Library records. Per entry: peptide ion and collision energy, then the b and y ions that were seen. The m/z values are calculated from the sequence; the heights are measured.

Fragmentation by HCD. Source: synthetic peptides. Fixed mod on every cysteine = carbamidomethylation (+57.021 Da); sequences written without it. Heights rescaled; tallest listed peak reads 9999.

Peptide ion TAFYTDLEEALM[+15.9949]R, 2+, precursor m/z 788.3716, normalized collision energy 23
1093.519 [9999] y9+
702.329 [8798] y11++
320.160 [7402] b3+
1256.583 [6899] y10+
992.472 [6000] y8+
764.361 [5600] y6+
635.318 [3701] y5+
173.092 [2800] b2+
877.445 [2800] y7+
483.224 [2500] b4+
506.276 [2500] y4+
1403.651 [1999] y11+
322.154 [1899] y2+
435.238 [1800] y3+
628.795 [1600] y10++
699.298 [1500] b6+
584.271 [1300] b5+
812.383 [1300] b7+
175.119 [1000] y1+
941.425 [1000] b8+
1141.505 [800] b10+
1070.468 [700] b9+
737.848 [500] y12++
1254.589 [500] b11+
547.263 [400] y9++
1401.624 [400] b12+

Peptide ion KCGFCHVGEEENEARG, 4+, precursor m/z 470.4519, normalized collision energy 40
303.178 [9999] y3+
432.220 [5097] y4+
395.660 [4599] b6++
473.705 [4199] b8++
546.263 [4099] y5+
232.140 [3798] y2+
790.312 [3100] b6+
538.226 [2700] b9++
653.253 [1800] b5+
445.194 [1200] b7++
602.747 [1100] b10++
889.381 [900] b7+
289.133 [800] b2+
346.154 [400] b3+
493.223 [400] b4+
675.306 [400] y6+
667.269 [300] b11++
946.402 [100] b8+

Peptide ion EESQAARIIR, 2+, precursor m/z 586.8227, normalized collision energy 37
175.119 [9999] y1+
457.780 [7499] y8++
522.301 [3899] y9++
259.092 [2500] b2+
401.287 [1899] y3+
288.203 [1400] y2+
772.358 [1400] b7+
998.527 [1200] b9+
885.442 [900] b8+
414.264 [700] y7++
350.235 [600] y6++
699.462 [500] y6+
346.124 [400] b3+
914.553 [400] y8+
314.716 [300] y5++
628.425 [300] y5+
386.683 [200] b7++
474.183 [200] b4+
545.220 [200] b5+
557.388 [100] y4+
827.521 [100] y7+

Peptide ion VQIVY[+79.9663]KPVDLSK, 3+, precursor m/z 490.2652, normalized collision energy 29
621.331 [9999] y10++
564.789 [8197] y9++
228.134 [6000] b2+
658.377 [4199] y6+
515.254 [3501] y8++
1029.502 [3100] y8+
347.229 [1800] y3+
234.145 [1700] y2+
147.113 [1600] y1+
462.256 [1600] y4+
786.472 [1000] y7+
1128.570 [1000] y9+
341.218 [500] b3+
685.360 [200] y11++
329.692 [100] y6++